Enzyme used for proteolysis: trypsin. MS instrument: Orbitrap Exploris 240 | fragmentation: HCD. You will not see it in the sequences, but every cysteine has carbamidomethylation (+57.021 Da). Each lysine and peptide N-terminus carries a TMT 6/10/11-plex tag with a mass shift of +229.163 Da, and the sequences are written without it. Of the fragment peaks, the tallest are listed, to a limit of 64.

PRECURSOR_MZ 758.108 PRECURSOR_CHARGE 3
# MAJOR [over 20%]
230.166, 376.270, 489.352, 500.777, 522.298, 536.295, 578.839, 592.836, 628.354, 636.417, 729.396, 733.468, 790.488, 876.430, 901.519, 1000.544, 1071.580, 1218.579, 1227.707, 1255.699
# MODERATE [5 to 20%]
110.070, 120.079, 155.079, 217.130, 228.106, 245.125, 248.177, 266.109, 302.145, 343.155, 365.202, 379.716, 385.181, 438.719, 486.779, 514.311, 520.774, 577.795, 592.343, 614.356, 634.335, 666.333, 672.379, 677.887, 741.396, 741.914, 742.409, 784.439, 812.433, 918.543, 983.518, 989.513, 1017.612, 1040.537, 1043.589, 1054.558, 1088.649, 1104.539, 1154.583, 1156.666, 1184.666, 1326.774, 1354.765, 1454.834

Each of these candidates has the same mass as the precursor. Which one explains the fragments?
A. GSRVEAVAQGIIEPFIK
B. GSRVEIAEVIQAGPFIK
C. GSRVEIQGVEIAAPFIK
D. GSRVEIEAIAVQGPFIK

The answer is D. How many b and y ions match? 7 for A, 9 for B, 5 for C and 20 for D.

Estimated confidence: confident
Fragment annotation:
imm. F 120.079
internal-GP 155.079
internal-PF-28 217.130
tag ion 230.166
internal-PF 245.125
internal-GPF 302.145
y1 376.270
b5^2 379.716
y2 489.352
b7^2 500.777
b8^2 536.295
b9^2 592.836
b10^2 628.354
y3 636.417
b11^2 677.887
y4 733.468
b5-17 741.396
b12^2 741.914
b12^2 iso1 742.409
y5 790.488
y6-17 901.519
y6 918.543
b7-17 983.518
b7 1000.544
y7 1017.612
a8 1043.589
b8-17 1054.558
b8 1071.580
y8 1088.649
a9 1156.666
b9 1184.666
a10 1227.707
b10 1255.699
a11 1326.774
b11 1354.765